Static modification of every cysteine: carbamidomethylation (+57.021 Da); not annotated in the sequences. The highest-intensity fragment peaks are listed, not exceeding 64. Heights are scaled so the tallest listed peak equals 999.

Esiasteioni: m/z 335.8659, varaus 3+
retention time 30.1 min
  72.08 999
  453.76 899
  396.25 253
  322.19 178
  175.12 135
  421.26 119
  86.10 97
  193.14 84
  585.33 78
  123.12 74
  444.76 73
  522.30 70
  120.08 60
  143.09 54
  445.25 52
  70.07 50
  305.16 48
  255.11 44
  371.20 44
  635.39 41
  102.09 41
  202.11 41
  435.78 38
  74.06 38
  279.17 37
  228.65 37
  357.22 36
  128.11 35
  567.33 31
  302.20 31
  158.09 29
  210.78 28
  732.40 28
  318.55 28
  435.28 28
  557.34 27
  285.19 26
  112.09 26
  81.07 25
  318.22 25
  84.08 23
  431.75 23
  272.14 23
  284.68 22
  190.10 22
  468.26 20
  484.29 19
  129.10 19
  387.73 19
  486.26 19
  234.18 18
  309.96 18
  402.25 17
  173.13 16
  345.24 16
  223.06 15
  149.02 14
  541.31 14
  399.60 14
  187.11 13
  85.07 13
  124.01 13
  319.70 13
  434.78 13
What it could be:
1. DVIRTVFR, 60%
2. DVRITVFR, 40%
The order of two neighbouring residues is in doubt.
Measured neutral mass: 1004.576 Da
Matched peaks (first sequence): imm(V) (72.08), imm(T) (74.06), imm(L/I) (86.10), imm(R-NH3) (112.09), imm(F) (120.08), y1-NH3 (158.09), y1 (175.12), a2 (187.11), y2-NH3 (305.16), y2 (322.19), internal RTV (357.22), y6-NH3^2+ (387.73), y6^2+ (396.25), y3 (421.26), b4 (484.29), y4 (522.30), a5 (557.34), b5-H2O (567.33), b5 (585.33)

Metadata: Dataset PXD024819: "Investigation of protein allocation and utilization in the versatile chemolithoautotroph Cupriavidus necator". The sample originates from Cupriavidus necator H16. The sample was digested using trypsin. Tandem mass spectra were obtained on Q Exactive HF by means of HCD fragmentation.